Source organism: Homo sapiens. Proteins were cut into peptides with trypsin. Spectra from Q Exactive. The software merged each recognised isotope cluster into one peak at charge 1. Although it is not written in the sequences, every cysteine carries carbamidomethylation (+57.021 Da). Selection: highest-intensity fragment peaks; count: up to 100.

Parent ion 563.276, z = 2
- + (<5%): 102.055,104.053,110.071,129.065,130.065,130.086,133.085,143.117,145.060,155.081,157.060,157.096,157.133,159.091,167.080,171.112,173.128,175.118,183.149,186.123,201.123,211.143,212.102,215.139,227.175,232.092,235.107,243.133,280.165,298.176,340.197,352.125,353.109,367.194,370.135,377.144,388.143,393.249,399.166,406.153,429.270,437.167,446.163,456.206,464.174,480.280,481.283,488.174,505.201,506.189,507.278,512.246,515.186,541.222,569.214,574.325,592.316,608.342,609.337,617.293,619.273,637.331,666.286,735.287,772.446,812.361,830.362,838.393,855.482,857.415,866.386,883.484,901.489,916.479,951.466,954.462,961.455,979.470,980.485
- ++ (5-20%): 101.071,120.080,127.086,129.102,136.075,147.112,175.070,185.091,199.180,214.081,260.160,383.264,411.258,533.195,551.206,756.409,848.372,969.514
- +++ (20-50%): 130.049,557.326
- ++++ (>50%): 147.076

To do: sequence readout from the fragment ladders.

The neutral mass is 1124.537 Da for the 2+ precursor at m/z 563.276.

The y series is read from the C-terminus and starts from water plus a proton (19.018):
y1 147.076: +128.058 = Q
y2 260.160: +113.084 = L/I
y? 557.326: +297.166 = a gap, not read here
y? 951.466: +394.140 = a gap, not read here
What is left from the last y ion to MH+: 174.08 = a gap consistent with S + S

For the b series, read from the N-terminus and start from a proton (1.007):
b2 175.070: +174.063 = a gap consistent with S + S
b3 232.092: +57.022 = G
b5 406.153: +174.061 = a gap consistent with S + S
b6 569.214: +163.061 = Y
b? 866.386: +297.172 = a gap, not read here
b? 979.470: +113.084 = L/I
Taking water and the last b ion from MH+ leaves 128.06 = Q

That gives [174.063 Da]G[174.061 Da]Y[297.172 Da]LQ; these steps do not settle the rest. I and L are not distinguished.

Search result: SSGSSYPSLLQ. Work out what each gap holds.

174.063 = SS (calculated 174.064)
174.061 = SS (calculated 174.064)
297.172 = PSL (calculated 297.169)
Whole peptide: calculated 1124.535 Da, measured 1124.537.

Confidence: 0.99
Fragment matches: 147.076 = y1, 260.160 = y2, 557.326 = y5, 951.466 = y9, 175.070 = b2, 232.092 = b3, 406.153 = b5, 569.214 = b6, 866.386 = b9, 979.470 = b10, 129.065 = y1-18, 130.049 = y1-17, 243.133 = y2-17, 157.060 = b2-18, 214.081 = b3-18, 388.143 = b5-18, 551.206 = b6-18, 735.287 = b8-18, 848.372 = b9-18, 961.455 = b10-18, 541.222 = a6, 838.393 = a9, 145.060 = SG internal, 157.096 = PS-28 internal, 167.080 = PS-18 internal, 173.128 = SL-28 internal, 185.091 = PS internal, 199.180 = LL-28 internal, 201.123 = SL internal, 227.175 = LL internal, 280.165 = PSL-18 internal, 298.176 = PSL internal, 411.258 = PSLL internal, 101.071 = immonium Q, 136.075 = immonium Y